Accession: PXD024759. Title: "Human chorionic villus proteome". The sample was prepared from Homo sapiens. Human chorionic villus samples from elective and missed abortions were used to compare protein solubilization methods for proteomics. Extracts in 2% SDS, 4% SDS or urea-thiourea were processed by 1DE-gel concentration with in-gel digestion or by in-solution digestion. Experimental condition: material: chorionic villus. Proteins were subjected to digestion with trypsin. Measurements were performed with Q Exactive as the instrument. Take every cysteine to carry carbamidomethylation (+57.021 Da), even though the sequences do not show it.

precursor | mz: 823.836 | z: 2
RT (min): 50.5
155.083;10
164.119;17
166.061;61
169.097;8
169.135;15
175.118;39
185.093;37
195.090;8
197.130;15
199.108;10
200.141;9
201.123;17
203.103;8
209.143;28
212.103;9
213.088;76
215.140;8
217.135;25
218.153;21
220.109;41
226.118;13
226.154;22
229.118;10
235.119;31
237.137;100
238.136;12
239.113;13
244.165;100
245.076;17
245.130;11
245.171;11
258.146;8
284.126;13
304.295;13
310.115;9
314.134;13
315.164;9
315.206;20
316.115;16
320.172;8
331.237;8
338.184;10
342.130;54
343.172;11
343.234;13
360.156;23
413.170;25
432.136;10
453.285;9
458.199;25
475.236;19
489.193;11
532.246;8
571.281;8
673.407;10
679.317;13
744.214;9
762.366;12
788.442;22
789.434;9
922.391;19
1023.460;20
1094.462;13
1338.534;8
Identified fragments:
| m/z | ion |
|---|---|
| 217.135 | a2 |
| 226.154 | y2-H2O |
| 244.165 | y2 |
| 245.130 | b2 |
| 315.206 | y3 |
| 360.156 | b3 |
| 458.199 | y4-NH3 |
| 475.236 | y4 |
| 489.193 | b4 |
| 679.317 | y6 |
| 762.366 | y7-CH4SO |
| 922.391 | y8-CH4SO |
Interpretation: FPDEATCM(ox)GFCAPK
Chance of being right: 0.99
Modifications: oxidation on M8
Elemental formula: C70H103N17O23S3
Calculated mass: 1645.6575 Da
Intensity explained: 23%
Bond coverage: 7 of 13
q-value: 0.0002
Protein's organism: Homo sapiens
Measured neutral mass: 1645.657 Da
Order taken from the database: F1-P2, A5-M8, G9-F10, P13-K14